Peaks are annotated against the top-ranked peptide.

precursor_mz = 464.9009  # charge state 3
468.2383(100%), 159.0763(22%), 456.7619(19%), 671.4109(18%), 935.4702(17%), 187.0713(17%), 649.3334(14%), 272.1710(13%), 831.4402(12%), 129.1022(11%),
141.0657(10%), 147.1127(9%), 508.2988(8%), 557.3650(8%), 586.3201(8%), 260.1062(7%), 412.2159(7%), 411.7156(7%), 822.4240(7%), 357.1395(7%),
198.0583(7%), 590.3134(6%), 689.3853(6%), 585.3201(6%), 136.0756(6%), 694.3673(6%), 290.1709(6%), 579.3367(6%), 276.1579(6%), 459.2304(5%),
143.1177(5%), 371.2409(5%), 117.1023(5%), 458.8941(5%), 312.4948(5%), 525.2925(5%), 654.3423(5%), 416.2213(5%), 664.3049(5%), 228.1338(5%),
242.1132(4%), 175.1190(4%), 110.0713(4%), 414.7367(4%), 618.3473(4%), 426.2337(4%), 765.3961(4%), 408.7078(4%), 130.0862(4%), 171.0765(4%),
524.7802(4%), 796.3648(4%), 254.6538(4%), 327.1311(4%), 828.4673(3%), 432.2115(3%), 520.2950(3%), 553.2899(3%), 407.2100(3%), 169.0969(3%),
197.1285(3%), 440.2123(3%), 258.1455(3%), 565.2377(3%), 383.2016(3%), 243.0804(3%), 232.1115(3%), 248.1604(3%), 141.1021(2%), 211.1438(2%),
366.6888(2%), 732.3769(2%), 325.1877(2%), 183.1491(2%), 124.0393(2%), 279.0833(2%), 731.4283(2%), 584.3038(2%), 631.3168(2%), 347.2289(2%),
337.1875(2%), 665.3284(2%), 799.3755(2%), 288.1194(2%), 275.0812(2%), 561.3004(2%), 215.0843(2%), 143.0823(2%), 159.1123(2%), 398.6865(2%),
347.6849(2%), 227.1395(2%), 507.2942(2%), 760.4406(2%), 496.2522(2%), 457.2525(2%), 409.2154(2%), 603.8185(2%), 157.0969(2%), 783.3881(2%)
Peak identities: 110.0713 Imm-H, 143.0823 int. P[Oxidation]G-28, 159.0763 a2, 171.0765 int. P[Oxidation]G, 175.1190 y1, 187.0713 b2, 197.1285 int. VP, 227.1395 int. LP[Oxidation], 242.1132 int. P[Oxidation]GA, 254.6538 y4^2, 272.1710 y2, 288.1194 b3, 290.1709 y5^2, 327.1311 b4-18, 347.6849 y6^2, 357.1395 int. P[Oxidation]GAD, 371.2409 y3, 383.2016 y7^2, 411.7156 y8^2, 412.2159 y8^2 M+1, 440.2123 b5-18, 458.8941 parent-18^3, 459.2304 parent-17^3, 468.2383 y9^2, 508.2988 y4, 524.7802 y10^2, 553.2899 y11^2, 565.2377 int. P[Oxidation]GADAH, 579.3367 y5, 603.8185 y12^2, 694.3673 y6, 765.3961 y7, 822.4240 y8, 935.4702 y9
Rank 1: GETGLP[Oxidation]GADAHVPR, fairly high
Modifications: oxidation on P6; Calculated monoisotopic mass: 1391.6793 Da; Precursor error: +1.1 ppm; Intensity explained: 50%; Cleavages seen: 12 of 13; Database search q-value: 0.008; From protein: Putative EMILIN-1-like (SMAX5B_007981, A0A2U9BAV3); Residues: 1005-1018; Protein's organism: Scophthalmus maximus

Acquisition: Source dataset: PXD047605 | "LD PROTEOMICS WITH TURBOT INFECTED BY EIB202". The biological material was derived from Scophthalmus maximus. Conditions of this sample: material: liver lipid droplets; time: 48 hours post-injection; treatment: PBS injection (control). Digestion of the proteins employed trypsin. MS/MS on Q Exactive HF, fragmentation by HCD.